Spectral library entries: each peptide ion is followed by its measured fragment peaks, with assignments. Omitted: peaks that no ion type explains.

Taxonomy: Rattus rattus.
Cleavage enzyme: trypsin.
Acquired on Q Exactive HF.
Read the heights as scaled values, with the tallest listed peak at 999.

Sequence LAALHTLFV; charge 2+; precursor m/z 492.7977
```
72.081 296 (immonium V)
86.097 999 (immonium L/I)
110.072 243 (immonium H)
118.086 162 (y1)
120.081 742 (immonium F)
157.134 220 (a2)
185.129 130 (b2)
215.139 50 (TL internal)
221.105 43 (HT-18 internal)
239.114 82 (HT internal)
256.165 56 (b3)
265.154 73 (y2)
322.187 72 (ALH internal)
423.234 65 (ALHT internal)
589.343 85 (b6-18)
607.350 74 (b6)
```
Probability: 98%